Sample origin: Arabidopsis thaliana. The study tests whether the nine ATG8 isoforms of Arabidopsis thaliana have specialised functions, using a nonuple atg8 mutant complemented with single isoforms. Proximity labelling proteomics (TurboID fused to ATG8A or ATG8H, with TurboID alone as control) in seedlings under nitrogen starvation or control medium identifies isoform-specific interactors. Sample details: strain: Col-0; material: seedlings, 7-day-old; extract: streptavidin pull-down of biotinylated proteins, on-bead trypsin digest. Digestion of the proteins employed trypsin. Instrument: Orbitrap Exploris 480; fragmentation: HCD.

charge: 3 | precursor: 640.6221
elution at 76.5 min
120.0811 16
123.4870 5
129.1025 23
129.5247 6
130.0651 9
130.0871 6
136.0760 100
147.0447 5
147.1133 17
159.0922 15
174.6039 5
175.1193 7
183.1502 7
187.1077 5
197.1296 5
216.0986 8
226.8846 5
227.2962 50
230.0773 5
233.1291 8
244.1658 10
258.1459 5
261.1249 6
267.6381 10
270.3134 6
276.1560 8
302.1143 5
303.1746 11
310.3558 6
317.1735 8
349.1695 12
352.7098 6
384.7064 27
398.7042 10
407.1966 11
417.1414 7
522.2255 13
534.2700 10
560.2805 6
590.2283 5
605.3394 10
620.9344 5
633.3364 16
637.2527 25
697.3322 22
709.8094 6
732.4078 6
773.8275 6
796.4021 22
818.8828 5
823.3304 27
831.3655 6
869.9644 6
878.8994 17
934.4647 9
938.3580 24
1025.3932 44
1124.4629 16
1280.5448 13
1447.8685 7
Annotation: [(147.1133, "y1"), (276.1560, "y2"), (407.1966, "y3"), (522.2255, "y4"), (637.2527, "y5"), (823.3304, "y6"), (938.3580, "y7"), (1025.3932, "y8"), (1124.4629, "y9"), (1280.5448, "y11"), (773.8275, "y13^2"), (878.8994, "y15^2"), (261.1249, "b2"), (697.3322, "b6"), (349.1695, "b6^2"), (796.4021, "b7"), (398.7042, "b7^2"), (129.1025, "y1-H2O"), (130.0871, "y1-NH3"), (258.1459, "y2-H2O"), (233.1291, "a2"), (187.1077, "int(VS)"), (302.1143, "int(N[Deamidated]W)"), (417.1414, "int(N[Deamidated]WD)"), (534.2700, "int(PIEHG)"), (633.3364, "int(PIEHGV)"), (136.0760, "immonium Y"), (159.0922, "immonium W")]
Proposed peptide: YPIEHGVVSN[Deamidated]WDDMEK (high)
Theoretical neutral mass: 1918.8407 Da | Error: +1.9 ppm | Matched intensity: 63% | Bond coverage: 14 of 15 | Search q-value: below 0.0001 | Order not shown by the fragments: E4-H5